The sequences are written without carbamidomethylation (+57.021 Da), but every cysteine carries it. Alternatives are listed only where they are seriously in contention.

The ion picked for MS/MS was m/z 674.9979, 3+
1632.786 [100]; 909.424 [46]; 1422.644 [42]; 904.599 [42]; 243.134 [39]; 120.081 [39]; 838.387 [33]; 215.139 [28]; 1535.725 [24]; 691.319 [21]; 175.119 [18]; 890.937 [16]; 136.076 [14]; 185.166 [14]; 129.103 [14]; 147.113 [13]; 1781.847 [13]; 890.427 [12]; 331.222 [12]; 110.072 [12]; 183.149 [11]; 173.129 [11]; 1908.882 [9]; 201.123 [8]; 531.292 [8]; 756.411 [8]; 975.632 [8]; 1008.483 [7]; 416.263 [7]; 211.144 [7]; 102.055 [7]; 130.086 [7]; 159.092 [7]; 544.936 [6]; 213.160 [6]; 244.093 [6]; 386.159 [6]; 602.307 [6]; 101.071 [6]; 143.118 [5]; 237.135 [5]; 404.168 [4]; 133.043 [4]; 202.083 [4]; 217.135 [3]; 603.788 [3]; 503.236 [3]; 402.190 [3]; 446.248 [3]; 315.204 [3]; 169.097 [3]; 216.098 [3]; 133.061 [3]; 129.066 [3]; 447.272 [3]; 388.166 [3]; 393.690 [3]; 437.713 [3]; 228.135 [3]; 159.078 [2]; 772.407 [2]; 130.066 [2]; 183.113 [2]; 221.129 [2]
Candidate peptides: {"VLETLSEDQVAFCDQLR": "very strong, 99%"}
Chemical formula: C86H139N23O31S | Theoretical neutral mass: 2021.9728 Da | Mass error: -0.5 ppm | Explained intensity: 28% | Backbone bonds with an ion: 9 of 16 | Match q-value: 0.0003 | From protein: Radial spoke protein RSP9 (Tb08.12O16.380, Q57YF0) | Measured neutral mass: 2021.972 Da | Stretches of unproven order: V1-L2, E3-E7, D8-Q9, Q15-L16
Assignments: 101.071 (Imm-Q) | 102.055 (Imm-E) | 120.081 (Imm-F) | 133.043 (Imm-C(cam)) | 175.119 (y1) | 185.166 (a2) | 213.160 (b2) | 416.263 (y3) | 531.292 (y4) | 691.319 (y5) | 772.407 (b7) | 838.387 (y6) | 909.424 (y7) | 1008.483 (y8)

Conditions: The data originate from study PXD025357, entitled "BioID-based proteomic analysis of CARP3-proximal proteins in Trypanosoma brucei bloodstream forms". Organism: Trypanosoma brucei. The study asks which proteins lie close to the flagellar tip protein CARP3, which is needed for social motility and tsetse fly salivary gland colonization in Trypanosoma brucei. Experimental condition: material: cells; time: bloodstream form. Cleavage enzyme: trypsin. The instrument used was Q Exactive. The software merged each recognised isotope cluster into one peak at charge 1.